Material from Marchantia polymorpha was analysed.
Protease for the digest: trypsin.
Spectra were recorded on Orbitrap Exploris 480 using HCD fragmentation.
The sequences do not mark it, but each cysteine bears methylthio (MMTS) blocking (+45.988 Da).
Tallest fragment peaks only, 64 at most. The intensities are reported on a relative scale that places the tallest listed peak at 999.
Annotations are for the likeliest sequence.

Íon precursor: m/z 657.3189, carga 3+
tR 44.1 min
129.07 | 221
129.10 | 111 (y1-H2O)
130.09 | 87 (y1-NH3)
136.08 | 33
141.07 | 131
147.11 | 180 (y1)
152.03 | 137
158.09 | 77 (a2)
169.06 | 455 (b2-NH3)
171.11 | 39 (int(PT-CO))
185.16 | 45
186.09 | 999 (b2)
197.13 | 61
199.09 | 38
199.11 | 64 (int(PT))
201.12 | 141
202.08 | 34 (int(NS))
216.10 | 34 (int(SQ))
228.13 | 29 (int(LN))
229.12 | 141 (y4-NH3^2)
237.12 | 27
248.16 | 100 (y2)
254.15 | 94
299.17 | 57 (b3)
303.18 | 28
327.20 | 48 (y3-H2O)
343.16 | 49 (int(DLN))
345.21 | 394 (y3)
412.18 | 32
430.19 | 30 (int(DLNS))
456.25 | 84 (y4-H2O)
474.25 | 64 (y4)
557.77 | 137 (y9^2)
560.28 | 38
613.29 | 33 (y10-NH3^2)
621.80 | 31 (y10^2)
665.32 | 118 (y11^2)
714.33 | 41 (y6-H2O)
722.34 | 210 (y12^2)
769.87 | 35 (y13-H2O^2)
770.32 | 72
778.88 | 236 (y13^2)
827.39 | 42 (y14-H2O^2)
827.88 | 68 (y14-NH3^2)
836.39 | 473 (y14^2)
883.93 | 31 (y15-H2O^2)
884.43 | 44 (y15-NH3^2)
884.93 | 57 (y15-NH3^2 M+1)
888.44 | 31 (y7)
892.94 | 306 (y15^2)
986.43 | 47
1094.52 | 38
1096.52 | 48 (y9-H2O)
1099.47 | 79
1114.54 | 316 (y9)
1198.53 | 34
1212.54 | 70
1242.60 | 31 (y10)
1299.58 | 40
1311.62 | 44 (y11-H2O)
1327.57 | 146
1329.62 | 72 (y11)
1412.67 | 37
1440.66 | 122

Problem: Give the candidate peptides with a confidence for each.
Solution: GQIDLNSQPEREEEPTK, probability 99%

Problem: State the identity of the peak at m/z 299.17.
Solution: Peak at m/z 299.17, assigned b3: the first 3 residues (GQI), charge 1+.

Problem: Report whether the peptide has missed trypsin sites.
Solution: 1; cleavage was missed after R11.

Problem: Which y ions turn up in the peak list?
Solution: y1, y2, y3, y4, y7, y9, y10, y11, y12, y13, y14 and y15.